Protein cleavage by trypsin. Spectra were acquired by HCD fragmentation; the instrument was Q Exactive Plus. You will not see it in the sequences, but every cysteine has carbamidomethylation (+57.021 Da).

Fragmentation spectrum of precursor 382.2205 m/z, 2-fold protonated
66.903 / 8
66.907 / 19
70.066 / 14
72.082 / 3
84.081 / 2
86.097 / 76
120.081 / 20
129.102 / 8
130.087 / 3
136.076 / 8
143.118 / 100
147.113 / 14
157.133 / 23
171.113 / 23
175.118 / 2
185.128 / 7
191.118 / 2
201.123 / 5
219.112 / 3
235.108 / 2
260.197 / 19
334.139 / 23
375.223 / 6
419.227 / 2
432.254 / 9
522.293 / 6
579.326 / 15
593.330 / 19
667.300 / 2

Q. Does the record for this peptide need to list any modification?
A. No, none to report.

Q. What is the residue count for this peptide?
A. Length: 7 residues.

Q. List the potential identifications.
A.
#1 GLAFDIK: 99%

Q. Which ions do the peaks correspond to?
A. 84.081 [immonium K-NH3]; 86.097 [immonium L/I]; 120.081 [immonium F]; 129.102 [y1-H2O]; 130.087 [y1-NH3]; 143.118 [a2]; 147.113 [y1]; 157.133 [int LA-CO]; 171.113 [b2]; 185.128 [int LA]; 191.118 [int AF-CO]; 219.112 [int AF]; 260.197 [y2]; 334.139 [int AFD]; 375.223 [y3]; 522.293 [y4]; 593.330 [y5]

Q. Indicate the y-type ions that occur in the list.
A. y1, y2, y3, y4 and y5.

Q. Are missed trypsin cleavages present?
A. None present.

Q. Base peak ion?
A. m/z 143.118: a2, the first 2 residues (GL), charge 1+, minus CO.

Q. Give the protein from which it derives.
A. D-3-phosphoglycerate dehydrogenase (CCNA_03322, A0A0H3CCT7), residues 24 to 30.